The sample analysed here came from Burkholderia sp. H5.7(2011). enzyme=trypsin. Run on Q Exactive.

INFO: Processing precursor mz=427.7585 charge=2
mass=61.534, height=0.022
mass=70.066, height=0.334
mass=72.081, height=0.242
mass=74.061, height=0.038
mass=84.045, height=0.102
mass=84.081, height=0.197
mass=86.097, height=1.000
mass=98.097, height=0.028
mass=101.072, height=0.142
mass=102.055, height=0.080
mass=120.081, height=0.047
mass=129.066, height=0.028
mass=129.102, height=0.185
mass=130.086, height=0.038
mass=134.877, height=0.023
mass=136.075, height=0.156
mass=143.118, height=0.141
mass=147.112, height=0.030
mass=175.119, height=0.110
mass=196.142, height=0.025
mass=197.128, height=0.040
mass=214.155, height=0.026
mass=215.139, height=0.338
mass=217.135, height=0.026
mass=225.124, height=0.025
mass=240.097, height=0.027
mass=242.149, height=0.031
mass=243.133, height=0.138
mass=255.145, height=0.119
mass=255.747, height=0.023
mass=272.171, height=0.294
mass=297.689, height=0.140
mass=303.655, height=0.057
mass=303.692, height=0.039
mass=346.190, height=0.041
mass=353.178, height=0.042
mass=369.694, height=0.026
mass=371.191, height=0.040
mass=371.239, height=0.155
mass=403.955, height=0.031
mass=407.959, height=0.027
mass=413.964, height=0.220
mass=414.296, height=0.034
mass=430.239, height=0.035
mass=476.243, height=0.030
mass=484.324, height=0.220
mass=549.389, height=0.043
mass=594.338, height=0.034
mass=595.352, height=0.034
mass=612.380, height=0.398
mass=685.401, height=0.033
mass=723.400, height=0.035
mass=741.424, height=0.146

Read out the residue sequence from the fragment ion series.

Neutral precursor mass: 853.502 Da, from m/z 427.7585 at charge 2+.

y series, C-terminal residue first, counted from water plus a proton (19.018):
y1 175.119: +156.101 = R
y2 272.171: +97.052 = P
y3 371.239: +99.068 = V
y4 484.324: +113.085 = L/I
y5 612.380: +128.056 = Q
y6 741.424: +129.044 = E
From the final y ion to the full peptide (MH+): 113.09 = L/I

The b-ion series, read from the N-terminus, with a start of 1.007 (one proton):
b2 243.133: +242.126 = a gap consistent with E + L/I, or K + N
b3 371.191: +128.058 = Q

Sequence matched: IEQIVPR (theoretical mass 853.502 Da). Note that the steps do not separate L from I.

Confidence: 99%
Peak labels: 86.097 = imm L/I, 612.380 = y(5), 215.139 = a(2), 70.066 = imm P, 272.171 = y(2), 72.081 = imm V, 484.324 = y(4), 371.239 = y(3), 741.424 = y(6), 101.072 = imm Q, 243.133 = b(2), 255.145 = y(2)-NH3, 175.119 = y(1), 84.045 = imm E-H2O, 102.055 = imm E, 353.178 = b(3)-H2O, 197.128 = int VP, 371.191 = b(3), 595.352 = y(5)-NH3, 242.149 = int QI, 214.155 = int QI-CO, 225.124 = b(2)-H2O